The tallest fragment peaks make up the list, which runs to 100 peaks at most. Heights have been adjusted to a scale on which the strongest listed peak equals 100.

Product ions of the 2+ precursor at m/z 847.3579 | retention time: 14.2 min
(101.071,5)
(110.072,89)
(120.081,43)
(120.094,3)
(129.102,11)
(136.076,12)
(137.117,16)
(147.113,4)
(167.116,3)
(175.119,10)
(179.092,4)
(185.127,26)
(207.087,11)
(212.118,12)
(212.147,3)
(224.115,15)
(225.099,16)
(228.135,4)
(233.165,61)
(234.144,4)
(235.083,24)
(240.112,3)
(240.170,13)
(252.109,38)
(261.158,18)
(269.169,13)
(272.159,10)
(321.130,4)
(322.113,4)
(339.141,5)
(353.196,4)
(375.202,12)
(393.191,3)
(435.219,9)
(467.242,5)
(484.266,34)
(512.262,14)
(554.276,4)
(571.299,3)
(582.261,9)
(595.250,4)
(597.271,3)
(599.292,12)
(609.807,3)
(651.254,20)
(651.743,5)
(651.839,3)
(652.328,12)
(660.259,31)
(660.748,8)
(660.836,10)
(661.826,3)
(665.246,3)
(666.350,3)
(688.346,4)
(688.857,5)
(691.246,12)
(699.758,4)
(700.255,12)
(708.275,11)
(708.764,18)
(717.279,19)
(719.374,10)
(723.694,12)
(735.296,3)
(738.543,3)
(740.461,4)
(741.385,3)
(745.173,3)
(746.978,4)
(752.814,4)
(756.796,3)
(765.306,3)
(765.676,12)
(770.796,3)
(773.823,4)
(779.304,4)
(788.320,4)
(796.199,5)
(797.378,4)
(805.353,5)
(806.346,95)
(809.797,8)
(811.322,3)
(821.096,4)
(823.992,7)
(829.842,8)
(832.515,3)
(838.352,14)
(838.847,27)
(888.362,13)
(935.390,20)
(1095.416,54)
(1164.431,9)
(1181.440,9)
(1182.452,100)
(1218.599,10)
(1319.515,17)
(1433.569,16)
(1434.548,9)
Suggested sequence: FINHSC(cam)EPNC(cam)YSR(+10)
How sure: 0.99
Close rivals: none in contention
Mods: carbamidomethylation on C6, carbamidomethylation on C10 and a heavy SILAC label on R13
Theoretical neutral mass: 1692.7012 Da
Precursor mass error: +0.0 ppm
Matched intensity: 71%
Bonds covered: 11 of 12
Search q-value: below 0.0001
Measured neutral mass: 1692.701 Da
Fragment ions: 110.07 [H immonium] | 120.08 [F immonium] | 136.08 [Y immonium] | 167.12 [y1-H2O] | 185.13 [y1] | 207.09 [int(HS-H2O)] | 224.12 [int(NH-CO)] | 225.10 [int(HS)] | 228.14 [int(IN)] | 233.17 [a2] | 252.11 [int(NH)] | 261.16 [b2] | 272.16 [y2] | 321.13 [int(NHS-H2O)] | 339.14 [int(NHS)] | 375.20 [b3] | 435.22 [y3] | 484.27 [a4] | 512.26 [b4] | 571.30 [a5] | 582.26 [b5-NH3] | 595.25 [y4] | 599.29 [b5] | 651.25 [y10-H2O 2+] | 651.74 [y10-NH3 2+] | 660.26 [y10 2+] | 708.28 [y11-H2O 2+] | 708.76 [y11-NH3 2+] | 717.28 [y11 2+] | 765.31 [y12-NH3 2+] | 773.82 [y12 2+] | 806.35 [y6] | 838.35 [prec-H2O 2+] | 838.85 [prec-NH3 2+] | 888.36 [b7] | 935.39 [y7] | 1095.42 [y8] | 1164.43 [y9-H2O] | 1182.45 [y9] | 1319.52 [y10] | 1433.57 [y11]

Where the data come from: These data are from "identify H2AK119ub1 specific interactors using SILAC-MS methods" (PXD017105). The sample comes from Homo sapiens. Experimental condition: strain: HEK293T; material: nuclear extract pull-down; extract: mononucleosome pull-down, in-gel digest; bait: H2AK119ub1 mononucleosome and unmodified H2A mononucleosome mixed. Protease used: trypsin. Acquisition: HCD on Q Exactive.